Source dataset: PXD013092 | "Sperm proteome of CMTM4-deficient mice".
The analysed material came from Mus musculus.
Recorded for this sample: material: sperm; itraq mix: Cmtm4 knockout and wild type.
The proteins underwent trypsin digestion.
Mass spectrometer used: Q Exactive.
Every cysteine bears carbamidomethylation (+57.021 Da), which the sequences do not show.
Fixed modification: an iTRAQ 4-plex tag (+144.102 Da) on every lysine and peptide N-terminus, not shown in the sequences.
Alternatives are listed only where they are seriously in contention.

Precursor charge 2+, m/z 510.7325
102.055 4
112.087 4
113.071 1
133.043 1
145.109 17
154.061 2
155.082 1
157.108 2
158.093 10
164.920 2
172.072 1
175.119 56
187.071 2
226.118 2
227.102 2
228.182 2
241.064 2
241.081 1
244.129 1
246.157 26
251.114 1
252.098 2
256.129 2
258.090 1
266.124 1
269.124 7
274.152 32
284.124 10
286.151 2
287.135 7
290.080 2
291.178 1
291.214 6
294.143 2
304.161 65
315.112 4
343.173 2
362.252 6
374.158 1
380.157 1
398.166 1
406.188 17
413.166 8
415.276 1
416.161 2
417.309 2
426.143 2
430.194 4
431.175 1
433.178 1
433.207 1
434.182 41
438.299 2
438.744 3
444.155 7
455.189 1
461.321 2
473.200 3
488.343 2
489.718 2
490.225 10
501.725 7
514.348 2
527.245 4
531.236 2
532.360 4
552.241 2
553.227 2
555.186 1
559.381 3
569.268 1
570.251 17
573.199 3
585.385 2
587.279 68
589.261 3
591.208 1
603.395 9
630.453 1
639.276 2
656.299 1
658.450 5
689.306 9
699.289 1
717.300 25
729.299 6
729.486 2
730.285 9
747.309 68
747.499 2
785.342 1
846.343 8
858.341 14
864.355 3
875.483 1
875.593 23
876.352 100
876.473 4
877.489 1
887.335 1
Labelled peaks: y6 747.31 | y5 587.28 | y2 304.16 | y1 175.12 | b2 434.18 | b1 274.15 | a1 246.16 | b5 717.30 | b4-H2O 570.25 | a2 406.19 | tag ion 145.11 | y4 490.23 | y1-NH3 158.09 | PGE internal 284.12 | y6-NH3 730.29 | a5 689.31 | b6 846.34 | PGEE internal 413.17 | y2-NH3 287.14 | parent-H2O 2+ 501.73 | CPGE internal 444.16 | y6-H2O 729.30 | imm E 102.06 | imm R-NH3 112.09 | CPG internal 315.11 | y4-NH3 473.20 | y5 2+ 294.14 | y2-H2O 286.15 | b3 531.24 | GE internal 187.07 | y1-H2O 157.11 | CP internal 258.09 | imm C(cam) 133.04 | y5-H2O 569.27 | PG internal 155.08 | b5-H2O 699.29 | y6 2+ 374.16 | y3 433.21
Peptide: ECPGEER (prob. 0.99)
Chemical formula: C37[13C]3H65N12[15N]O16S | Theoretical neutral mass: 1019.4464 Da | Bonds covered: 6 of 6 | Taxon: Mus musculus